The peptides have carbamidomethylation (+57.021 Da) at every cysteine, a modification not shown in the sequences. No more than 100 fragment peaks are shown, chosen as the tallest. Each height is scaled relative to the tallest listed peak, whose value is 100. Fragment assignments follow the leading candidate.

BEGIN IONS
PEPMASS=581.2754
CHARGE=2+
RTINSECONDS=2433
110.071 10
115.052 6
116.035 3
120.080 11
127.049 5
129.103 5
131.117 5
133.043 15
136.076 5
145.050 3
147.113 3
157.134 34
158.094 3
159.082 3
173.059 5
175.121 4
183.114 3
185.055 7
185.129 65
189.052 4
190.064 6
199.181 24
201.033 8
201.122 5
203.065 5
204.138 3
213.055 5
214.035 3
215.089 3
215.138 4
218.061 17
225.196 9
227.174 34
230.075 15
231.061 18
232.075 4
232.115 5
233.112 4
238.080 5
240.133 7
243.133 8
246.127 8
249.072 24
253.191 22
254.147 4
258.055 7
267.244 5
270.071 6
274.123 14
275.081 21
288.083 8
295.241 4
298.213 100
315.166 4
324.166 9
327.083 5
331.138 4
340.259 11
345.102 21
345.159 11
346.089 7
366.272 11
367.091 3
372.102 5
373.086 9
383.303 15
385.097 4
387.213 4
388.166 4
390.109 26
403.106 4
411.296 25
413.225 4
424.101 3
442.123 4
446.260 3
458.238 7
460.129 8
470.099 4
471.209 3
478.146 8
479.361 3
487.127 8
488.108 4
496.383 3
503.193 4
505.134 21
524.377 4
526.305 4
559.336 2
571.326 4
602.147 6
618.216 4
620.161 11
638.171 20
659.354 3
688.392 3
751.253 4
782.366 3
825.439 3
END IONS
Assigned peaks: 249.07 [y2 +DD]; 478.15 [y5 +GGD]; 638.17 [y6 +C]; 751.25 [y7 +L]; 185.13 [b2 +AL]; 298.21 [b3 +L]; 411.30 [b4 +L]; 524.38 [b5 +L]; 116.04 [y1-18]; 231.06 [y2-18]; 346.09 [y3-18]; 403.11 [y4-18]; 460.13 [y5-18]; 620.16 [y6-18]; 157.13 [a2]; 383.30 [a4]; 496.38 [a5]; 230.08 [internal GGD]; 275.08 [internal CGG]; 288.08 [internal GDD]; 340.26 [internal LLL]; 345.10 [internal GGDD]; 388.17 [internal LCGG]; 390.11 [internal CGGD]; 133.04 [imm(C(cam))]
Peptide: ALLLLCGGDDD [secure]
Molecular formula: C48H80N12O19S | Calculated mass: 1160.5383 Da | Matched intensity: 50% | Backbone bonds with an ion: 6 of 10 | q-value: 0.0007 | From protein: Annexin (ANXA5, G1TED6) | Position in protein: 311-321 | Organism: Oryctolagus cuniculus | Residues whose order the peaks leave open: A1-L2, G7-D9

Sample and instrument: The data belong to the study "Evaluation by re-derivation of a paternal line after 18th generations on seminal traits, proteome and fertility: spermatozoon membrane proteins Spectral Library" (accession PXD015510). Origin (species): Oryctolagus cuniculus cuniculus. Sample details: strain: paternal line R; material: spermatozoa. Enzyme: trypsin. Spectra were acquired on TripleTOF 5600.